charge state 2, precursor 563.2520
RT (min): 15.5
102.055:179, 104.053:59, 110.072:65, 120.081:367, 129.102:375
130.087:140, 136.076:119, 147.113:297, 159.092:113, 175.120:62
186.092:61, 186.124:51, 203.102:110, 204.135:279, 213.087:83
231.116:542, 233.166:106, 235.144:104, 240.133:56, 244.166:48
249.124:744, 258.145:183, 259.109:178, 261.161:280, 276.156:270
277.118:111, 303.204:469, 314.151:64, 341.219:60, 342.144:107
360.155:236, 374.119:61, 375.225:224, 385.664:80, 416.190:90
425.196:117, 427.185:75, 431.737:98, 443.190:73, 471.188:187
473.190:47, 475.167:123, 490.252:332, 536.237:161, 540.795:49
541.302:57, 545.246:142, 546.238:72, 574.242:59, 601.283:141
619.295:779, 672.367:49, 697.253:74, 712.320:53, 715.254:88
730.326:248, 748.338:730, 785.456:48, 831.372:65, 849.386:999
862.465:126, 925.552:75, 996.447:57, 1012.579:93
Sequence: EFTEEDVEK (prob. 99%)
PTMs: none | Formula: C48H72N10O21 | Calculated mass: 1124.4873 Da | Precursor error: +1.9 ppm | Intensity explained: 61% | Bond coverage: 8 of 8 | Source protein: Glutamate synthase large subunit archaeal subunit 3 (MMP0082, Q6M136) | Stretches of unproven order: none
Labelled peaks: 102.055 [a1]; 120.081 [immonium F]; 129.102 [y1-H2O]; 130.087 [y1-NH3]; 147.113 [y1]; 249.124 [a2]; 258.145 [y2-H2O]; 259.109 [b2-H2O]; 276.156 [y2]; 277.118 [b2]; 360.155 [b3-H2O]; 374.119 [internal-EED]; 375.225 [y3]; 416.190 [y7-H2O²⁺]; 425.196 [y7²⁺]; 473.190 [internal-EEDV]; 475.167 [internal-TEED]; 490.252 [y4]; 601.283 [y5-H2O]; 619.295 [y5]; 730.326 [y6-H2O]; 748.338 [y6]; 831.372 [y7-H2O]; 849.386 [y7]; 996.447 [y8]

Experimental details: Species listed for the study: Nitratidesulfovibrio vulgaris str. Hildenborough and Methanococcus maripaludis S2. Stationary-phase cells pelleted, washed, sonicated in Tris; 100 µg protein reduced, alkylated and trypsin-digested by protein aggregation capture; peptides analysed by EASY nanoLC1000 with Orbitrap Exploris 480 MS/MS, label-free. Recorded for this sample: treatment: monoculture; material: whole cells; medium: CCMA medium, anaerobic, 37 °C; time: stationary phase. Protein digestion was performed with trypsin. Fragmentation by HCD; spectra measured on Orbitrap Exploris 480.